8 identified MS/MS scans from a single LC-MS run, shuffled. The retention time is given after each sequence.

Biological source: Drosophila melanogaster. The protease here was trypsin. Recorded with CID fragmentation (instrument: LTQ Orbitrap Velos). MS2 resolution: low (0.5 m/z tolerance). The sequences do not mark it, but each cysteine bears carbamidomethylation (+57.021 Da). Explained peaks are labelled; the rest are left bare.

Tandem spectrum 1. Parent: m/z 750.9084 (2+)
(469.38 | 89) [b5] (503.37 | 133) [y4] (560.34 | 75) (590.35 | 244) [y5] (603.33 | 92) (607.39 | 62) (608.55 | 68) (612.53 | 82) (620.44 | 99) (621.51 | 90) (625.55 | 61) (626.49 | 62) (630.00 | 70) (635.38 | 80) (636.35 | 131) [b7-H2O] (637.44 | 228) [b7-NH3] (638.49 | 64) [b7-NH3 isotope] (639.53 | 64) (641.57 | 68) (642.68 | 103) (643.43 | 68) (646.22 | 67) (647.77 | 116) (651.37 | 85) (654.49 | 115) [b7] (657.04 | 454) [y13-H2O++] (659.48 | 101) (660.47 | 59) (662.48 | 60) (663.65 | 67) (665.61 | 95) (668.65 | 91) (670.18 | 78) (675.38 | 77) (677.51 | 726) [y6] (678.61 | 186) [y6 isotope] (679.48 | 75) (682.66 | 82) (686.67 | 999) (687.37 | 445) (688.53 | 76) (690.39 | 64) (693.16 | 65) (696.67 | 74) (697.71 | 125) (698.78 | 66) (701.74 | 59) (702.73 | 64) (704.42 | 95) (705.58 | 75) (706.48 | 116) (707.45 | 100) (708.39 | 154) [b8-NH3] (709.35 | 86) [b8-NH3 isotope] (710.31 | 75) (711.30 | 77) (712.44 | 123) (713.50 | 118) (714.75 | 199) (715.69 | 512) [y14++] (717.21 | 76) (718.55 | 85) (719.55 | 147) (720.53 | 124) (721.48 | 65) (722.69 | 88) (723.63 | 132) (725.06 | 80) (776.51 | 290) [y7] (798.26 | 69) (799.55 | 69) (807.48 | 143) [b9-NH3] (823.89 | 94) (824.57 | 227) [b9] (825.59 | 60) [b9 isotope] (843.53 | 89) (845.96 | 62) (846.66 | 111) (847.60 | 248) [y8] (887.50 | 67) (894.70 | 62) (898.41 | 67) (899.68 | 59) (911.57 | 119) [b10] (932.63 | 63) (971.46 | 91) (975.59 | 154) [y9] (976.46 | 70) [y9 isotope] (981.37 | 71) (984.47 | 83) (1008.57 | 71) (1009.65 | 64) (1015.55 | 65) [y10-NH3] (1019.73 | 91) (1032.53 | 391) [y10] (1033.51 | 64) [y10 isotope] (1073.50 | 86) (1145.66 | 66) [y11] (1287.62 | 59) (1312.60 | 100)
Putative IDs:
  AVNALGQAVSSTNLR - 99%
Elution time: 48.1 minutes

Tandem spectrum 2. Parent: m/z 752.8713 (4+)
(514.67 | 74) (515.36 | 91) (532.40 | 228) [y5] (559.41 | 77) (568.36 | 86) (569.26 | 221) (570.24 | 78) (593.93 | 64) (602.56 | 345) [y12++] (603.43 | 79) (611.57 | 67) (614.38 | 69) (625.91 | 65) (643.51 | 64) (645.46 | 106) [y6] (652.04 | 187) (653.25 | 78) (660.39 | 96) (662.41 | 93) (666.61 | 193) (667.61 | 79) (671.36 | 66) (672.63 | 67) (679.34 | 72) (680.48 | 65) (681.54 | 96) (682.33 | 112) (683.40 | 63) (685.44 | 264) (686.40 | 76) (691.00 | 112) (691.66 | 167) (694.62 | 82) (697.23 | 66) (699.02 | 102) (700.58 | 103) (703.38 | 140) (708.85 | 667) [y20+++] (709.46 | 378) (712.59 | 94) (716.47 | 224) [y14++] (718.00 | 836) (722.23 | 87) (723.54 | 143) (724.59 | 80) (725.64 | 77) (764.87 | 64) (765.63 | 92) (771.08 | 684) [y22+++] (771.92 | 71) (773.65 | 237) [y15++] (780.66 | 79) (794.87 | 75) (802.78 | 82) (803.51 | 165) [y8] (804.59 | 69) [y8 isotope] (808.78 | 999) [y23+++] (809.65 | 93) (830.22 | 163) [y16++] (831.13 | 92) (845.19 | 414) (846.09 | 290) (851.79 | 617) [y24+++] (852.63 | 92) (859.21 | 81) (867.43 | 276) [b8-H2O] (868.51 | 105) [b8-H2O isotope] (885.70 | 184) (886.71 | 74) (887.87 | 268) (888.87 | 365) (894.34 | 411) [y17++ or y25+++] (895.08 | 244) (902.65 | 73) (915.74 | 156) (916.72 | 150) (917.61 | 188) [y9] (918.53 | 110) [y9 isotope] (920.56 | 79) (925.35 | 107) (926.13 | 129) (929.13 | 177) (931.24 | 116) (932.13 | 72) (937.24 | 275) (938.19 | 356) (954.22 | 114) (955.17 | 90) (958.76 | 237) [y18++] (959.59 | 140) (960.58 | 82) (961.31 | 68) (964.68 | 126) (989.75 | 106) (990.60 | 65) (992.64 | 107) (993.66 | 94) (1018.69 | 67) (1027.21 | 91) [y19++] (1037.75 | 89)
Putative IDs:
  QAEQELADAHEQLNEVSAQNASISAAKR - 99%
Elution time: 49.6 minutes

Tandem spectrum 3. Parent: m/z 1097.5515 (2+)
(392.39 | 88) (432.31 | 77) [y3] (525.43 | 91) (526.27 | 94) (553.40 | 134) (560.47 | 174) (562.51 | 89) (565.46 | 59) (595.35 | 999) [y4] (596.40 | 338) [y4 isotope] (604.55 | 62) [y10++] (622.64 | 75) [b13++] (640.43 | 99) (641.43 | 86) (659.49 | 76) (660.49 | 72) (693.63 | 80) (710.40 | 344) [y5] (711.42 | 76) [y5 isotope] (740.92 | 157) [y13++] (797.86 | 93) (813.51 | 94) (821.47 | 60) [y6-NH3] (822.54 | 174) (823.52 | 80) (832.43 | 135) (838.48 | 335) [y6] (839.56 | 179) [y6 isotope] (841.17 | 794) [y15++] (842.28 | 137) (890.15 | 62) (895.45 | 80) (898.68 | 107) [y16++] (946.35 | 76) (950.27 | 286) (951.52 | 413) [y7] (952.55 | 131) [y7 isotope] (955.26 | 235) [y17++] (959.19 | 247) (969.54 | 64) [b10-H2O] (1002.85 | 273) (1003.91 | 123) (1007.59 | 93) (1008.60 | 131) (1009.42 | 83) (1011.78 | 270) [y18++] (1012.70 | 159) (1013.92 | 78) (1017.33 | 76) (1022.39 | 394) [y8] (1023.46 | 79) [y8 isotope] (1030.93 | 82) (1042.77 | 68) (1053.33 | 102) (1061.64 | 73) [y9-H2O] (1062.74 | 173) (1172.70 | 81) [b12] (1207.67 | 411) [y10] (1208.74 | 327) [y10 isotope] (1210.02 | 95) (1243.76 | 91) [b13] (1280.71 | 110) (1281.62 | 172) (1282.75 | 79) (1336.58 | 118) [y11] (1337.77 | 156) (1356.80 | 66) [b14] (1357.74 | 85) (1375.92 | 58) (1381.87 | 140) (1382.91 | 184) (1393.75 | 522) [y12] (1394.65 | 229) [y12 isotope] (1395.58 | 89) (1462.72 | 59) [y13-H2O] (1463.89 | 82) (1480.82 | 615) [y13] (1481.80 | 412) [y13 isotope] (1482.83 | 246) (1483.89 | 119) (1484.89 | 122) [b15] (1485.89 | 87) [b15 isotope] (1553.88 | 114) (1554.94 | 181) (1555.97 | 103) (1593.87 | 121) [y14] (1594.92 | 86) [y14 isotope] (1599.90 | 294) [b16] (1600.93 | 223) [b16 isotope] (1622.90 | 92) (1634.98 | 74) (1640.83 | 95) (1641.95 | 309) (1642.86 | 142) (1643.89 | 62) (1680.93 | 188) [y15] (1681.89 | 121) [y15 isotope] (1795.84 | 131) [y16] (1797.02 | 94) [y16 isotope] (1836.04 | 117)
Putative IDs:
  TALLDSLSGEKGALQDYQER - 99%
Elution time: 59.5 minutes

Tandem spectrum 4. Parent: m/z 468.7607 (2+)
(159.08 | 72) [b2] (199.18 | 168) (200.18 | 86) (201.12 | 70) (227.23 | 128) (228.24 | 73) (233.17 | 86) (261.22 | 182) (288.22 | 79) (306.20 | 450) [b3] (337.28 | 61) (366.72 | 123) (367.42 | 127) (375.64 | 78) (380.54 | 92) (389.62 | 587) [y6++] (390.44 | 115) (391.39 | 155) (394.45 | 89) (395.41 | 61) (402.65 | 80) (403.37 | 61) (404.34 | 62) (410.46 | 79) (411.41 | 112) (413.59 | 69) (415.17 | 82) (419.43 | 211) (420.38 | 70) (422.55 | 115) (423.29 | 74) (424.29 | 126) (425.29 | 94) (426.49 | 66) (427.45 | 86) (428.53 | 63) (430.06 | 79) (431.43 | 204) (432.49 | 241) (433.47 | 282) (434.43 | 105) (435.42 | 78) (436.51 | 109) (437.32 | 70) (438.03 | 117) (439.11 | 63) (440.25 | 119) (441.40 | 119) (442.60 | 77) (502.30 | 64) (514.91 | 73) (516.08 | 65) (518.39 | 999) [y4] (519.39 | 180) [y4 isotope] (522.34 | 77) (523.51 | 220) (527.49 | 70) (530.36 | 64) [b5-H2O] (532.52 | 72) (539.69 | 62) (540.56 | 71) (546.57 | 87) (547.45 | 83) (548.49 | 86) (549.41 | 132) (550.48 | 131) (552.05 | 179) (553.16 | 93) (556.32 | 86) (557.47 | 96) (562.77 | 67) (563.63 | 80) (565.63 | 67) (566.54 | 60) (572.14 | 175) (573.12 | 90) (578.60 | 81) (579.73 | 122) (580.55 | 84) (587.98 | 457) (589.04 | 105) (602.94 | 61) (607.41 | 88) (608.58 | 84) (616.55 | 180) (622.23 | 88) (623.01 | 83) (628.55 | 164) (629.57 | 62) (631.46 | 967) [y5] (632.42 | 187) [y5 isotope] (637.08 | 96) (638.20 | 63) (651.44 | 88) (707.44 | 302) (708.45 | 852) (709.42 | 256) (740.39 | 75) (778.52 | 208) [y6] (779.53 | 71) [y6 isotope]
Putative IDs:
  TGFIETLR - 95%
Elution time: 48.4 minutes

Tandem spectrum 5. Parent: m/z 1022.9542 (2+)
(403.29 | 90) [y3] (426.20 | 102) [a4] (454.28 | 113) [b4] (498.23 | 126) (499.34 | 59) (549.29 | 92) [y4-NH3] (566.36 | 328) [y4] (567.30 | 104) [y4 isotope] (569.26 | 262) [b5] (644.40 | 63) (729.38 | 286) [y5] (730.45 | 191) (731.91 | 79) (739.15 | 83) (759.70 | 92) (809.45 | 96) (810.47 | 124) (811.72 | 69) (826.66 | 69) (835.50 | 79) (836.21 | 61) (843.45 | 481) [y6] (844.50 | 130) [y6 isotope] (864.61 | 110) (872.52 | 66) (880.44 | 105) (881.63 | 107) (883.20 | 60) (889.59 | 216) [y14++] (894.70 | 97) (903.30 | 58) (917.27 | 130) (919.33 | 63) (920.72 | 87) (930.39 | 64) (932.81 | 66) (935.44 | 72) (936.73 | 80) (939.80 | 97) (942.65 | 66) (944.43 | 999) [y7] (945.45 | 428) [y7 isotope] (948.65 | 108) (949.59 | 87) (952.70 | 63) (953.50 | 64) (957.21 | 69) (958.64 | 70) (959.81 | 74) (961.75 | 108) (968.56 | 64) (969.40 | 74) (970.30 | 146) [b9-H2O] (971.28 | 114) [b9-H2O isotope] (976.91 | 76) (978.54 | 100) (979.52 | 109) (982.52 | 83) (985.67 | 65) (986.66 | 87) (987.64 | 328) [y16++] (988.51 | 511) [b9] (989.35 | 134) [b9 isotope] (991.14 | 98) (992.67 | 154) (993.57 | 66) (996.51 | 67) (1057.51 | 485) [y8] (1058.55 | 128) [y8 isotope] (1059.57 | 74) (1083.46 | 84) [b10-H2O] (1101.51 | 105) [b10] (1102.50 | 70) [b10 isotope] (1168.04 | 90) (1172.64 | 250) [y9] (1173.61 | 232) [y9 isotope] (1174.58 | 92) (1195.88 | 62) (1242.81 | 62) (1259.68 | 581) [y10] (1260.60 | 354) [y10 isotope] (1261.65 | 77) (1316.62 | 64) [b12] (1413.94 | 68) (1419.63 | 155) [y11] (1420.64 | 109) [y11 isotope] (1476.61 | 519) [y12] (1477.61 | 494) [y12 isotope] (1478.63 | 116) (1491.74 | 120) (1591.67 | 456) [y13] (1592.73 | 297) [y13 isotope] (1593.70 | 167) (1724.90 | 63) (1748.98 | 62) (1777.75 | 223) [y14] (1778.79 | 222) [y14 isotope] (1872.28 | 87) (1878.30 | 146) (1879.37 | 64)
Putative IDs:
  APVWDGCSDITNYYVER - 99%
Elution time: 64.9 minutes

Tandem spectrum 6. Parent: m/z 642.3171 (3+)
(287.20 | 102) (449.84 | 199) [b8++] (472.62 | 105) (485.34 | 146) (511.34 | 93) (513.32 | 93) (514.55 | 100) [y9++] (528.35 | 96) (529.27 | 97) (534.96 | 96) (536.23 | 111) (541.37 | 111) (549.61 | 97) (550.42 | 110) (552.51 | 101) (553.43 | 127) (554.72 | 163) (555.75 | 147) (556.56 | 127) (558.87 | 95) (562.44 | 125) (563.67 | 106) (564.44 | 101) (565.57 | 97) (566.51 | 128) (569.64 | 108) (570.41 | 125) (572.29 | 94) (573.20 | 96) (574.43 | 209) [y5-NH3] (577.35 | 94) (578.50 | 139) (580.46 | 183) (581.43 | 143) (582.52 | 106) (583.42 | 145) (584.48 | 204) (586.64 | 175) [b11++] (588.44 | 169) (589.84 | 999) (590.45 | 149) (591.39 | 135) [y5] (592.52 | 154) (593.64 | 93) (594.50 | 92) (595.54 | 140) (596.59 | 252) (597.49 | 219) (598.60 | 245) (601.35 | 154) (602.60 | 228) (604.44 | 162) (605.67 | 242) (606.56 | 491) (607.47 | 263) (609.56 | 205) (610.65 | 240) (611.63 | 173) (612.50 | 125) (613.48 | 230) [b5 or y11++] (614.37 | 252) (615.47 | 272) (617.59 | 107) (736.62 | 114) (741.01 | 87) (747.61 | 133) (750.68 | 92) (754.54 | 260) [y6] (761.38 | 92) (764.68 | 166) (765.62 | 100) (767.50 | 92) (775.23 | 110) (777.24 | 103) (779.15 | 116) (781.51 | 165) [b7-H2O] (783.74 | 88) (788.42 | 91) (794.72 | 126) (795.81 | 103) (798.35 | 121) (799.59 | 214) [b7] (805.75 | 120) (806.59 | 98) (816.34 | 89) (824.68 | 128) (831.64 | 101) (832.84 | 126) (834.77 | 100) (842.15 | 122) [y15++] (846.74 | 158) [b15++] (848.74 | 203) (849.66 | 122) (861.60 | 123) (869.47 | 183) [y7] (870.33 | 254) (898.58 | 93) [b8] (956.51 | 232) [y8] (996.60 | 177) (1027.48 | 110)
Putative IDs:
  LEQELSVVASDYEEVSK - 99%
Elution time: 64.6 minutes

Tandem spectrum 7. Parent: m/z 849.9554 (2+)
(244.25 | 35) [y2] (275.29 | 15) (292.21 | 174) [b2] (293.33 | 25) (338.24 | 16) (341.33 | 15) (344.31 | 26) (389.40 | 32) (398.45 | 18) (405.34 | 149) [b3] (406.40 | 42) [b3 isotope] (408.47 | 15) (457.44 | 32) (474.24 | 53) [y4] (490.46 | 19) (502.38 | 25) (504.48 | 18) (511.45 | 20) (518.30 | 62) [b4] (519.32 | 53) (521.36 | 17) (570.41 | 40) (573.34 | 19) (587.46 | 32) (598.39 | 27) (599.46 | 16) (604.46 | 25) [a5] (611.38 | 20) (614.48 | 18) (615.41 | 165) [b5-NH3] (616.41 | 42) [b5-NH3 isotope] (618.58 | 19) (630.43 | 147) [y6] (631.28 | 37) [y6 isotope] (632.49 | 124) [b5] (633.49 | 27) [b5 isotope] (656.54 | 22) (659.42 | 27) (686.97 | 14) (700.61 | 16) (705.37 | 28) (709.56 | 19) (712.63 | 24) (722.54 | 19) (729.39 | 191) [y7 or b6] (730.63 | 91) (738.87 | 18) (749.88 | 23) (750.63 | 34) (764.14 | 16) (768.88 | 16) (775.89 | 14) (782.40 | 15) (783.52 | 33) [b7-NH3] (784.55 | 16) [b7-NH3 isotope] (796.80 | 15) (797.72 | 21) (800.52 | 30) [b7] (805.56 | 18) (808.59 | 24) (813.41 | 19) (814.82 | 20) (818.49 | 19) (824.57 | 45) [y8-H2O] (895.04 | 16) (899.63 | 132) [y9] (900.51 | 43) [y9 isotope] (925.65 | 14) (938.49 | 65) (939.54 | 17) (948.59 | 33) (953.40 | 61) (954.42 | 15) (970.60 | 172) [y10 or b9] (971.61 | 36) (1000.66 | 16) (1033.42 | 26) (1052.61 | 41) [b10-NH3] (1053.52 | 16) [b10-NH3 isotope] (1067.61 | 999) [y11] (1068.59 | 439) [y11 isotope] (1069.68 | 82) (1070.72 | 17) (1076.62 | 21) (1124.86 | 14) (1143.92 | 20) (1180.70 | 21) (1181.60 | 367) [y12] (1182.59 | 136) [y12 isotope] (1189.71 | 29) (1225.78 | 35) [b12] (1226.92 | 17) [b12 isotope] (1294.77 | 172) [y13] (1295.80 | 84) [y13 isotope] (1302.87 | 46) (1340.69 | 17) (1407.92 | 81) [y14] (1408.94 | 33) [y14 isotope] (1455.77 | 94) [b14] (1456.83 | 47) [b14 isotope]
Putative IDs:
  YQILNPAGIVGVDDPK - 99%
Elution time: 66.9 minutes

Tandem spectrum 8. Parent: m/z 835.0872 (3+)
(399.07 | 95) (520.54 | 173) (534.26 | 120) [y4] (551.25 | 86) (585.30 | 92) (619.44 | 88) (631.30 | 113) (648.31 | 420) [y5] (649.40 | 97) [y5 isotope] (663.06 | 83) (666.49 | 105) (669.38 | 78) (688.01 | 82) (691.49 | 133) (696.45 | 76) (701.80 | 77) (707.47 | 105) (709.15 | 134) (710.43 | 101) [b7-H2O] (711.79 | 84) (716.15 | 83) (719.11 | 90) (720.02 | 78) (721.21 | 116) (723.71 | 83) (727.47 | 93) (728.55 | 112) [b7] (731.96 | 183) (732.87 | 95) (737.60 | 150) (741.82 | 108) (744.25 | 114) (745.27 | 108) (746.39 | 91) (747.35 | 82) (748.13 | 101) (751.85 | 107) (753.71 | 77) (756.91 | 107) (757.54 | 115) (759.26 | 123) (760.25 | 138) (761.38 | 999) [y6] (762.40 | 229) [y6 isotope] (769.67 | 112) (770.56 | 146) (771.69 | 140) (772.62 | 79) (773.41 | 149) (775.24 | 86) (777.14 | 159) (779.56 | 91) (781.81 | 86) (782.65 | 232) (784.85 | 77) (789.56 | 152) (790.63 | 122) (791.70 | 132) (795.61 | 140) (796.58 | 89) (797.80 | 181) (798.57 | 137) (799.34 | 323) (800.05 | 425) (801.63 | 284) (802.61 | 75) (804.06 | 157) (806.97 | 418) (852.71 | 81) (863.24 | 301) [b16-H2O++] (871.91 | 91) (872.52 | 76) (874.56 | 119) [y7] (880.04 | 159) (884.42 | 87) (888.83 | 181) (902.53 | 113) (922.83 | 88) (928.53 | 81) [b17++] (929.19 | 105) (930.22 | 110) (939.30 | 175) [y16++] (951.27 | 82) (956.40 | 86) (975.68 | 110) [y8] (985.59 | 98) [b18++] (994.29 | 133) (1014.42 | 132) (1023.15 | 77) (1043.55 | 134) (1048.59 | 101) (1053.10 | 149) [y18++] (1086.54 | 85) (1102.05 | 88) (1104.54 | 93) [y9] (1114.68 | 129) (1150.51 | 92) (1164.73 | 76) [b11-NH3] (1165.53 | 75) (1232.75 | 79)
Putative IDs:
  VAIDDITPIDKAFETLLNDEDR - 99%
Elution time: 92.1 minutes